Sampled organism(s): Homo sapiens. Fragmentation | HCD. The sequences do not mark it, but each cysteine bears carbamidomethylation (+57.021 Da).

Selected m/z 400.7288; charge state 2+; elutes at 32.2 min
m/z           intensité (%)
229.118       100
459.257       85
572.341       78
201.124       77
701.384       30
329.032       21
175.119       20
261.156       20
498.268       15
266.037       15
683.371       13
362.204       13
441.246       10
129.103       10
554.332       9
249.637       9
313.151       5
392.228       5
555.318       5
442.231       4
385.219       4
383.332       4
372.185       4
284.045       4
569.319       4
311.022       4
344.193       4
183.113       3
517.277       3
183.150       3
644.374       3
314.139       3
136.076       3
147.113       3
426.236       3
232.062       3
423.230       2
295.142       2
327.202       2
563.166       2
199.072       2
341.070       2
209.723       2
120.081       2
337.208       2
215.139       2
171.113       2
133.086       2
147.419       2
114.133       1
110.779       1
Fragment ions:
m/z 147.113: y1 +K
m/z 261.156: y2 +N
m/z 362.204: y3 +T
m/z 459.257: y4 +P
m/z 572.341: y5 +L
m/z 701.384: y6 +E
m/z 229.118: b2 +VE
m/z 129.103: y1-H2O
m/z 344.193: y3-H2O
m/z 441.246: y4-H2O
m/z 442.231: y4-NH3
m/z 554.332: y5-H2O
m/z 555.318: y5-NH3
m/z 683.371: y6-H2O
m/z 201.124: a2
m/z 295.142: int PTN-H2O
m/z 313.151: int PTN
m/z 426.236: int LPTN
Sequence: VELPTNK
Confidence: 99%
Error: -1.1 ppm; Intensity explained: 75%; Bonds covered: 6 of 6